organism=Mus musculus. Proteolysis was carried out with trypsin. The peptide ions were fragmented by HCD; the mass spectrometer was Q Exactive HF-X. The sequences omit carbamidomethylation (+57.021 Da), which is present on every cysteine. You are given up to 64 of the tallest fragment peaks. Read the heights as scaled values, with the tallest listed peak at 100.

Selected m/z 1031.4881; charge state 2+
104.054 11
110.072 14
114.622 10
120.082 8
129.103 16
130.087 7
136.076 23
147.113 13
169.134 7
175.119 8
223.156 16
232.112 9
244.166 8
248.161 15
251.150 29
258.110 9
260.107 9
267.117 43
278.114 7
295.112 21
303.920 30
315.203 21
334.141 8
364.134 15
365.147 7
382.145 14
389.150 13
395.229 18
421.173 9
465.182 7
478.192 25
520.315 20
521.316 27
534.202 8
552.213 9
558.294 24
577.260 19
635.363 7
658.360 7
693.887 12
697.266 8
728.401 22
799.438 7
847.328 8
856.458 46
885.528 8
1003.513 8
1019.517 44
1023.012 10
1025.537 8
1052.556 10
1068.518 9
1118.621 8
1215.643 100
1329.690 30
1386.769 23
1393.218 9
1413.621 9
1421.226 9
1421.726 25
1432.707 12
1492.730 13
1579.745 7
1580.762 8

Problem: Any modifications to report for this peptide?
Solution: None.

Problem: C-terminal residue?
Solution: Lysine (K)

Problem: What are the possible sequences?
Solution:
#1 MYSTSYNPVYGAGIYFTK: 0.99

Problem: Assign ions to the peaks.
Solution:
mz,ion
104.054,imm(M)
120.082,imm(F)
129.103,y1-H2O
130.087,y1-NH3
136.076,imm(Y)
147.113,y1
248.161,y2
267.117,a2
278.114,YN internal
295.112,b2
364.134,b3-H2O
365.147,SYN internal
382.145,b3
395.229,y3
465.182,b4-H2O
552.213,b5-H2O
558.294,y4
728.401,y6
799.438,y7
847.328,b7
856.458,y8
1019.517,y9
1215.643,y11
1329.690,y12
1492.730,y13

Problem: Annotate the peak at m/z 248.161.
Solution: You are looking at y2 at m/z 248.161, which corresponds to the last 2 residues (TK), charge 1+.

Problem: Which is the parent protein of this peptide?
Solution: Protein mono-ADP-ribosyltransferase PARP9 (Parp9, Q8CAS9), residues 730 to 747.

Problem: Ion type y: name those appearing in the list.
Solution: y1, y2, y3, y4, y6, y7, y8, y9, y11, y12 and y13.

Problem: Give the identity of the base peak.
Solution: The ion y11 accounts for m/z 1215.643: the last 11 residues (PVYGAGIYFTK), charge 1+.